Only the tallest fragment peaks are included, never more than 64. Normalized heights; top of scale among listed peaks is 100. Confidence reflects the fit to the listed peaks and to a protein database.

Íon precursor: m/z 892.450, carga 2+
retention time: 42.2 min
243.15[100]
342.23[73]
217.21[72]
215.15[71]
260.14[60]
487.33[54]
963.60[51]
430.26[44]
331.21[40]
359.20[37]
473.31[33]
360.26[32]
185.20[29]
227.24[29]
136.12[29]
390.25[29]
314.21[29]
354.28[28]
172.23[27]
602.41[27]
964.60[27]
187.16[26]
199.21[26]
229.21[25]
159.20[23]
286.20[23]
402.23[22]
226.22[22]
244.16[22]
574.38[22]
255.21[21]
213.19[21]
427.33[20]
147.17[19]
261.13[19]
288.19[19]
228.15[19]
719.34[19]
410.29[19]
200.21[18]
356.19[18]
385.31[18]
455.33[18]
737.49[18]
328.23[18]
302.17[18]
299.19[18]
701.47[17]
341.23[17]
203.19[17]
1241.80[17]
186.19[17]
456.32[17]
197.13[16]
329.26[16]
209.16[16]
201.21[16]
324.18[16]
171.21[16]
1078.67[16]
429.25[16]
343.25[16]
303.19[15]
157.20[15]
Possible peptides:
- AGMVAIYDPEYTLNVK - 99%
Theoretical neutral mass: 1782.8862 Da
Bond coverage: 10 of 15
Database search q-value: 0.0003
Protein match: Very long-chain fatty acid transport protein (408920, A0A7M7GV61)
Position in protein: 532-547
Organism: Apis mellifera
Order not fixed by the main ion series: A1-M3, I6-Y7, P9-E10, N14-V15
Fragment ions:
| m/z | ion |
|---|---|
| 147.17 | y1 |
| 360.26 | y3 |
| 473.31 | y4 |
| 574.38 | y5 |
| 737.49 | y6 |
| 963.60 | y8 |
| 1078.67 | y9 |
| 260.14 | b3 |
| 359.20 | b4 |
| 430.26 | b5 |
| 229.21 | y2-NH3 |
| 342.23 | y3-H2O |
| 455.33 | y4-H2O |
| 341.23 | b4-H2O |
| 331.21 | a4 |
| 402.23 | a5 |
| 136.12 | imm Y |
| 964.60 | y8 13C |

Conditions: Biological source: Apis mellifera. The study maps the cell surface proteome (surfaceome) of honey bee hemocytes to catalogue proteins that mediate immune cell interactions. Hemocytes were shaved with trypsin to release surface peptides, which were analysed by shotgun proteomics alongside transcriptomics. Experimental condition: material: hemocytes; extract: cell-surface tryptic shaving peptides. For digestion, trypsin was used. The mass spectrometer used was Orbitrap Exploris 240, with HCD as the fragmentation method. Fragment m/z values are accurate only to about 0.5.